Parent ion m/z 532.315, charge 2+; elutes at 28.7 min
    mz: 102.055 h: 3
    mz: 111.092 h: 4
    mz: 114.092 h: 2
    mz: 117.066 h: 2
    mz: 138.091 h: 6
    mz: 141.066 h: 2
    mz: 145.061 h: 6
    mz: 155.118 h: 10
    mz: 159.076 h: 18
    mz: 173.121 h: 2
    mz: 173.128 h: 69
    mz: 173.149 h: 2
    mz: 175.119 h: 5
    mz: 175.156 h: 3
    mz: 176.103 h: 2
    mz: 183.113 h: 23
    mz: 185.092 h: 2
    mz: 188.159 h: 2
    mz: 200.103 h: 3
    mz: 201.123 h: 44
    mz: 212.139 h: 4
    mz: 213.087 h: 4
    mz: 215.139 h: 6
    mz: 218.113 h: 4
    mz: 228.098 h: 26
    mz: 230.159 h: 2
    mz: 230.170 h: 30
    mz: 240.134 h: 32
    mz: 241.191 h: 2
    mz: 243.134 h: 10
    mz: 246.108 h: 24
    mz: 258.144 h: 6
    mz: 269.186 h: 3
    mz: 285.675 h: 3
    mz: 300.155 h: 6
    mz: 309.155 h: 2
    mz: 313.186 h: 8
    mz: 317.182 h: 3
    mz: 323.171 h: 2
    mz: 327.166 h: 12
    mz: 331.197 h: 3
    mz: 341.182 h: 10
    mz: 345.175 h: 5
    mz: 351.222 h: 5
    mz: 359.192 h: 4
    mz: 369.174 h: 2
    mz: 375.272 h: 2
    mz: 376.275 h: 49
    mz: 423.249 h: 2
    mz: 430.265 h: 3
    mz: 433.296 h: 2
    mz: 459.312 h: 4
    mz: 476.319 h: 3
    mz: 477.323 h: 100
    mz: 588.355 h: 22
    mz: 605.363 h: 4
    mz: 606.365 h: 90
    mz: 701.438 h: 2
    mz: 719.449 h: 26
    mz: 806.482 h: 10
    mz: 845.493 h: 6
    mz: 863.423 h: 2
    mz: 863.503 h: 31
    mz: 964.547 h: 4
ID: VTGSLETK[TMT6plex]
P(correct): 99%
Other possibilities: nothing close
Modified residues: a TMT 6/10/11-plex tag on K8 | Calculated monoisotopic mass: 1062.6124 Da | Explained intensity: 86% | Bonds covered: 7 of 7
Peak identities: 376.28 [y1], 477.32 [y2], 606.37 [y3], 719.45 [y4], 806.48 [y5], 863.50 [y6], 964.55 [y7], 201.12 [b2], 258.14 [b3], 345.18 [b4], 459.31 [y2-H2O], 588.36 [y3-H2O], 701.44 [y4-H2O], 351.22 [y4-H2O(2+)], 845.49 [y6-H2O], 423.25 [y6-H2O(2+)], 183.11 [b2-H2O], 240.13 [b3-H2O], 327.17 [b4-H2O], 173.13 [a2], 317.18 [a4], 117.07 [internal GS-CO], 141.07 [internal TG-H2O], 145.06 [internal GS], 159.08 [internal TG], 215.14 [internal LE-CO], 228.10 [internal TGS-H2O], 243.13 [internal LE], 246.11 [internal TGS], 359.19 [internal TGSL], 102.06 [immonium E], 230.17 [cleaved tag]

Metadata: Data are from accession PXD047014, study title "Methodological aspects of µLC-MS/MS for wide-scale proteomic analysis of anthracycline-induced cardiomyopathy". Material from Oryctolagus cuniculus was analysed. Experimental condition: strain: New Zealand White; material: left ventricular myocardium; tmt channels: daunorubicin-treated and saline control, 3 animals each. The digest was prepared with trypsin. The mass spectrometer used was Q Exactive, with HCD as the fragmentation method.